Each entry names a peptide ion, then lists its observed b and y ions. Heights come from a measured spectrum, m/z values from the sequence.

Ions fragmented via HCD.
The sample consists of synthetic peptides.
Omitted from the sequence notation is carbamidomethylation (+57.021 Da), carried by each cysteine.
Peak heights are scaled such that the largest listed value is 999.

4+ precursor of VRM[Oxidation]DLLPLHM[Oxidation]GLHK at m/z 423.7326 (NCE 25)
147.113 <59> = y1
256.177 <6> = b2
259.623 <121> = b4++
284.172 <25> = y2
301.160 <5> = y5++
316.165 <90> = b5++
316.841 <86> = y8+++
354.536 <5> = y9+++
369.689 <103> = y6++
372.707 <21> = b6++
403.212 <15> = b3
426.231 <51> = y7++
454.277 <4> = y4
474.758 <999> = y8++
518.239 <289> = b4
531.300 <125> = y9++
531.618 <6> = y13+++
601.313 <38> = y5
631.323 <614> = b5
738.372 <87> = y6
744.407 <58> = b6
851.456 <18> = y7
948.508 <6> = y8

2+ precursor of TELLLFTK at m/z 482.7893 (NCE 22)
147.113 <32> = y1
231.098 <790> = b2
248.160 <52> = y2
344.182 <187> = b3
395.229 <77> = y3
457.266 <71> = b4
508.313 <189> = y4
621.397 <281> = y5
734.481 <999> = y6
863.524 <80> = y7

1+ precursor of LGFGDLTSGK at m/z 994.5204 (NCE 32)
291.166 <149> = y3
392.214 <999> = y4
490.230 <403> = b5
505.298 <811> = y5
603.314 <232> = b6
620.325 <143> = y6
677.346 <358> = y7
704.361 <376> = b7
791.393 <220> = b8
824.415 <437> = y8
881.436 <315> = y9

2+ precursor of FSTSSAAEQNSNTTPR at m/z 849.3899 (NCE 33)
175.119 <88> = y1
235.108 <148> = b2
272.172 <537> = y2
373.219 <261> = y3
474.267 <151> = y4
588.310 <145> = y5
675.342 <327> = y6
781.336 <48> = b8
789.385 <402> = y7
1046.486 <859> = y9
1117.523 <999> = y10
1188.560 <527> = y11
1275.592 <480> = y12
1362.624 <386> = y13
1463.672 <80> = y14

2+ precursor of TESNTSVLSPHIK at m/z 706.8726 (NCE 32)
147.113 <120> = y1
231.098 <928> = b2
260.197 <143> = y2
318.130 <186> = b3
397.250 <261> = y7++
397.256 <261> = y3
432.173 <90> = b4
491.290 <33> = y9++
494.309 <999> = y4
533.220 <110> = b5
548.311 <94> = y10++
581.341 <664> = y5
591.828 <88> = y11++
620.252 <33> = b6
633.820 <7> = b12++
694.425 <872> = y6
719.321 <19> = b7
793.493 <458> = y7
832.405 <16> = b8
880.525 <836> = y8
919.437 <6> = b9
981.573 <420> = y9
1095.616 <224> = y10
1153.548 <31> = b11
1182.648 <621> = y11
1266.632 <23> = b12
1311.690 <11> = y12

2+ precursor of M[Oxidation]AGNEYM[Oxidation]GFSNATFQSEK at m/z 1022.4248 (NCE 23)
147.113 <112> = y1
219.080 <235> = b2
276.155 <180> = y2
363.187 <682> = y3
390.144 <237> = b4
491.246 <533> = y4
519.187 <550> = b5
638.314 <423> = y5
682.250 <245> = b6
739.362 <599> = y6
810.399 <393> = y7
829.286 <446> = b7
884.878 <67> = y15++
886.307 <62> = b8
913.388 <581> = y16++
924.442 <357> = y8
948.907 <70> = y17++
1011.474 <998> = y9
1033.375 <327> = b9
1120.407 <66> = b10
1158.543 <238> = y10
1215.564 <999> = y11
1305.487 <199> = b12
1362.599 <554> = y12
1406.535 <85> = b13
1525.663 <380> = y13
1553.604 <95> = b14

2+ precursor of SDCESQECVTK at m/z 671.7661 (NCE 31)
147.113 <150> = y1
203.066 <211> = b2
248.160 <382> = y2
347.229 <138> = y3
363.097 <285> = b3
426.200 <13> = y7++
492.139 <79> = b4
507.260 <319> = y4
570.737 <177> = y9++
579.172 <27> = b5
628.250 <4> = y10++
636.302 <330> = y5
707.230 <14> = b6
764.361 <217> = y6
836.273 <25> = b7
851.393 <999> = y7
980.435 <449> = y8
996.303 <5> = b8
1140.466 <188> = y9
1255.493 <4> = y10

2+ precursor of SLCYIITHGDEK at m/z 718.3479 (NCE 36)
147.113 <150> = y1
201.123 <418> = b2
276.155 <331> = y2
361.154 <703> = b3
391.182 <68> = y3
448.204 <541> = y4
585.263 <852> = y5
618.290 <82> = y10++
686.310 <999> = y6
799.394 <902> = y7
912.479 <689> = y8
1075.542 <459> = y9
1160.541 <30> = b10
1235.573 <268> = y10

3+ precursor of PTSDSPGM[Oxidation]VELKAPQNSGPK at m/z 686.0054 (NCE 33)
147.113 <30> = y1
199.108 <455> = b2
244.166 <193> = y2
286.140 <44> = b3
301.187 <98> = y3
364.190 <84> = y7++
388.219 <107> = y4
399.709 <27> = y8++
401.167 <182> = b4
463.756 <81> = y9++
488.199 <123> = b5
502.262 <59> = y5
520.298 <53> = y10++
584.820 <33> = y11++
585.251 <23> = b6
630.321 <29> = y6
634.354 <42> = y12++
642.273 <90> = b7
665.321 <97> = b13++
707.872 <45> = y13++
727.373 <999> = y7
736.382 <53> = y14++
784.909 <708> = y15++
789.308 <91> = b8
798.410 <785> = y8
828.425 <381> = y16++
885.938 <121> = y17++
888.377 <28> = b9
926.505 <334> = y9
929.454 <446> = y18++
979.978 <285> = y19++
1017.419 <65> = b10
1039.589 <252> = y10
1130.503 <42> = b11
1168.632 <189> = y11
1267.700 <80> = y12

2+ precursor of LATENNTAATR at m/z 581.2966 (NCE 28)
175.119 <135> = y1
185.128 <718> = b2
276.167 <232> = y2
286.176 <199> = b3
347.204 <264> = y3
415.219 <120> = b4
418.241 <219> = y4
489.236 <979> = y9++
519.289 <261> = y5
524.755 <314> = y10++
529.262 <168> = b5
633.331 <357> = y6
747.374 <976> = y7
876.417 <661> = y8
977.465 <999> = y9
1048.502 <229> = y10

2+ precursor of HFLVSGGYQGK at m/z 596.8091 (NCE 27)
147.113 <40> = y1
204.134 <178> = y2
285.135 <999> = b2
321.174 <2> = b6++
332.193 <82> = y3
349.685 <6> = b7++
398.219 <216> = b3
431.216 <13> = b8++
495.256 <32> = y4
497.287 <186> = b4
523.756 <14> = b10++
528.280 <11> = y10++
552.278 <37> = y5
584.319 <41> = b5
609.299 <131> = y6
641.341 <19> = b6
696.331 <405> = y7
698.362 <92> = b7
795.400 <380> = y8
861.425 <78> = b8
908.484 <862> = y9
989.484 <94> = b9
1046.505 <32> = b10
1055.552 <391> = y10

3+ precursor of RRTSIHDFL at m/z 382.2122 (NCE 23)
132.102 <65> = y1
157.108 <1> = b2++
207.632 <1> = b3++
251.148 <32> = b4++
279.170 <54> = y2
307.690 <6> = b5++
313.210 <1> = b2
376.220 <182> = b6++
394.197 <3> = y3
416.714 <1> = y7++
433.733 <999> = b7++
507.267 <228> = b8++
531.256 <2> = y4
614.373 <2> = b5